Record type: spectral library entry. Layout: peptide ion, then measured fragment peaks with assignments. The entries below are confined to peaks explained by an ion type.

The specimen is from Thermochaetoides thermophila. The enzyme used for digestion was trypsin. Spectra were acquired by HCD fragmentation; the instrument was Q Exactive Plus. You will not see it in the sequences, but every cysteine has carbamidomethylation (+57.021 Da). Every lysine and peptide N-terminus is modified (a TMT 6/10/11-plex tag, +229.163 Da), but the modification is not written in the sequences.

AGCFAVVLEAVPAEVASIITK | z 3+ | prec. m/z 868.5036
1257.7567[999] (y10)
835.4313[820] (b6)
934.4989[689] (b7)
590.4055[586] (y3)
477.3217[427] (y2)
790.5217[386] (y5)
1247.6611[385] (b10)
1346.7289[378] (b11)
376.2743[361] (y1)
736.3629[313] (b5)
861.5584[282] (y6)
298.1385[262] (int. PAE)
1176.6246[225] (b9)
703.4921[135] (y4)
169.0961[127] (int. PA)
397.2068[123] (int. EAVP)
1047.5835[117] (b8)
243.1331[116] (int. LE)
960.6224[113] (y7)
342.2006[105] (int. VLE)
213.1587[94] (int. VL)
230.1693[81] (cleaved tag)
120.0800[80] (immonium F)
665.3237[61] (b4)
629.3813[52] (y10(2+))
314.1696[50] (int. LEA)
413.2388[48] (int. VLEA)
201.0862[37] (int. EA)
141.1013[34] (int. PA-28)
ID confidence: near certain